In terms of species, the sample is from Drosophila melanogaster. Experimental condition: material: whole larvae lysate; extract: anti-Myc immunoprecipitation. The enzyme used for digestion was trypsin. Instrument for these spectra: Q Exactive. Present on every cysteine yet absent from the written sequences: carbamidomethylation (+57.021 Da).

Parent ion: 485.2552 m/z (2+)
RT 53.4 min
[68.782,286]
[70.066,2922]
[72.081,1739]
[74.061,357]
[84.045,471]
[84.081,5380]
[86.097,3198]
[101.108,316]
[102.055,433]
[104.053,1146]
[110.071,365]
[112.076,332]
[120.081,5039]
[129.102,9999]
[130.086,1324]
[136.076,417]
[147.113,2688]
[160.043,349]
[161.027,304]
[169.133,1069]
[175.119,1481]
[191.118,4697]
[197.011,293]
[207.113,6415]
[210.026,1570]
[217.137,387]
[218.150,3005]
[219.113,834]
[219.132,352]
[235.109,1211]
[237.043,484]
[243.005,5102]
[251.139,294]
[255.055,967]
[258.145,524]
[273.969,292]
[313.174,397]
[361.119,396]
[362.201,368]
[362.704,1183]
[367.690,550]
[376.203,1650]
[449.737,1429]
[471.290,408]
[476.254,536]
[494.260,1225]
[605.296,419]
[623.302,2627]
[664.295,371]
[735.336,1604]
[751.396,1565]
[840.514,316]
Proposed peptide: AFKEFEAK
Conf.: 99%
Mods: none | Intensity explained: 56% | Bond coverage: 6 of 7 | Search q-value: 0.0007 | Source protein: V-type proton ATPase subunit G (Vha13, Q9XZH6) | Species: Drosophila melanogaster | Residues whose order the peaks leave open: F5-E6
Peak identities:
[68.782,286] unassigned
[70.066,2922] unassigned
[72.081,1739] unassigned
[74.061,357] unassigned
[84.045,471] imm. E-H2O
[84.081,5380] imm. K-NH3
[86.097,3198] unassigned
[101.108,316] imm. K
[102.055,433] imm. E
[104.053,1146] unassigned
[110.071,365] unassigned
[112.076,332] unassigned
[120.081,5039] imm. F
[129.102,9999] y1-H2O
[130.086,1324] y1-NH3
[136.076,417] unassigned
[147.113,2688] y1
[160.043,349] unassigned
[161.027,304] unassigned
[169.133,1069] unassigned
[175.119,1481] unassigned
[191.118,4697] a2
[197.011,293] unassigned
[207.113,6415] unassigned
[210.026,1570] unassigned
[217.137,387] unassigned
[218.150,3005] y2
[219.113,834] b2
[219.132,352] unassigned
[235.109,1211] unassigned
[237.043,484] unassigned
[243.005,5102] unassigned
[251.139,294] unassigned
[255.055,967] unassigned
[258.145,524] unassigned
[273.969,292] unassigned
[313.174,397] unassigned
[361.119,396] unassigned
[362.201,368] unassigned
[362.704,1183] unassigned
[367.690,550] y6-NH3++
[376.203,1650] y6++
[449.737,1429] y7++
[471.290,408] unassigned
[476.254,536] b4
[494.260,1225] y4
[605.296,419] y5-H2O
[623.302,2627] y5
[664.295,371] unassigned
[735.336,1604] b6-NH3
[751.396,1565] y6
[840.514,316] unassigned